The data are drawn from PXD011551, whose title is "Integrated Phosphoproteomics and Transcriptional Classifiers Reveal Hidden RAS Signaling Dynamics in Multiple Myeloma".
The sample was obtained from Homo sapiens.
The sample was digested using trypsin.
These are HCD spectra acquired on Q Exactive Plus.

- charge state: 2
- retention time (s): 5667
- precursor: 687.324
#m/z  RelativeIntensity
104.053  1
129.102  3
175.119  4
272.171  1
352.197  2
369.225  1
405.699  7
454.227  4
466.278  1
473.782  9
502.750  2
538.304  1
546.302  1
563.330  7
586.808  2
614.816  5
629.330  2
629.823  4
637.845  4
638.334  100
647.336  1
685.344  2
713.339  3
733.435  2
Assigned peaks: 638.334: precursor-H3PO4++ | 473.782: y9++ | 563.330: y5+ | 405.699: b8-H3PO4++ | 175.119: y1+ | 454.227: b9-H3PO4++ | 713.339: b7-H3PO4+ | 502.750: b10-H3PO4++ | 733.435: y7+ | 352.197: y3-NH3+ | 369.225: y3+ | 466.278: y4+ | 538.304: y10++ | 104.053: M immonium | 546.302: y5-NH3+ | 272.171: y2+
Best match: MS(+79.97)EGRGLPPPPR (99%)
PTMs: phosphorylation on S2
Formula: C55H93N18O19PS
Matched intensity: 86%
Taxon: Homo sapiens
Neutral mass: 1372.633 Da
Order not fixed by the main ion series: M1-S2, G4-R5, G6-L7